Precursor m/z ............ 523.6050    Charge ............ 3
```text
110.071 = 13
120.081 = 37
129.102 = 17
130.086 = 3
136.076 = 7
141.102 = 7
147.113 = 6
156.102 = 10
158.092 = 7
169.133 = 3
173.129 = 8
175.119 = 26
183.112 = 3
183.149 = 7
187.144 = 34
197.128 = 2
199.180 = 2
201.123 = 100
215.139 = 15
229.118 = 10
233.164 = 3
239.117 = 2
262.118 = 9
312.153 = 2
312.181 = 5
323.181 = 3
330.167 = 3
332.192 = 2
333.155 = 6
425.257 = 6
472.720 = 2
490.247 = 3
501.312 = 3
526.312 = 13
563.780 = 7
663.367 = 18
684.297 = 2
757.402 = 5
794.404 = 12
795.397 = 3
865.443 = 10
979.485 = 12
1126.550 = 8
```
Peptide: DITLFNAMHTLHR [99%]
Mods: none
Formula: C69H109N21O19S
Calculated mass: 1567.7929 Da
Mass error: +0.2 ppm
Cleavages seen: 11 of 12
From protein: Uncharacterized protein (DPMN_101704, A0A9D4LI85)
Neutral mass: 1567.793 Da
Residues the ladder does not order: D1-I2
Peak annotations:
110.071 → Imm-H
120.081 → Imm-F
158.092 → y1-17
175.119 → y1
187.144 → internal IT-28
197.128 → internal IT-18
201.123 → a2
215.139 → internal IT
229.118 → b2
262.118 → internal FN
312.153 → b3-18
312.181 → y2
323.181 → y5-18(2+)
330.167 → b3
332.192 → y5(2+)
333.155 → internal FNA
425.257 → y3
490.247 → y8(2+)
526.312 → y4
563.780 → y9(2+)
663.367 → y5
794.404 → y6
865.443 → y7
979.485 → y8
1126.550 → y9

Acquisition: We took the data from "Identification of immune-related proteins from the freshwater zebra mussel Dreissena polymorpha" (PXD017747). Source organism: Dreissena polymorpha. Proteins were cut into peptides with trypsin. Instrument used: Q Exactive HF.